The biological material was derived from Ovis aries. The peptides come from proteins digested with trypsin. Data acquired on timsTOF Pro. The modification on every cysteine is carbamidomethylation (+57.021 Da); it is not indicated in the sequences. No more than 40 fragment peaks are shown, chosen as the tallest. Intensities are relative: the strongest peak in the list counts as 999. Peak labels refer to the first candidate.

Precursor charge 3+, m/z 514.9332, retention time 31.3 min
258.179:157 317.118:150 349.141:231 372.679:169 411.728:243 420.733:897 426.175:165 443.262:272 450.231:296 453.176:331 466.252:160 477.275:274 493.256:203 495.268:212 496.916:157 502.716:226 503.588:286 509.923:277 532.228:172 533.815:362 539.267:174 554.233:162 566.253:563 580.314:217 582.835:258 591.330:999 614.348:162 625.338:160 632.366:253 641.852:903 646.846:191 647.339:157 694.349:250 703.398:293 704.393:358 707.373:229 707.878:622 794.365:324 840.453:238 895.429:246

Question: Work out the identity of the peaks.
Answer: 632.37: y5 | 703.40: y6 | 840.45: y7 | 420.73: y7²⁺ | 477.28: y8²⁺ | 533.82: y9²⁺ | 591.33: y10²⁺ | 641.85: y11²⁺ | 707.37: y12²⁺ | 258.18: y2-NH3 | 614.35: y5-H2O | 411.73: y7-H2O²⁺ | 453.18: internal HAED

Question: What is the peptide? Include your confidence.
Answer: (ac)-SMTDLLHAEDIKK
Posterior probability: 0.99

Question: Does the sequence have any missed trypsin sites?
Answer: Cleavage was missed after K12, for a total of 1.

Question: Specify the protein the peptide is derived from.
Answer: Parvalbumin (JEQ12_014802, A0A6P3E3J6), residues 2 to 14.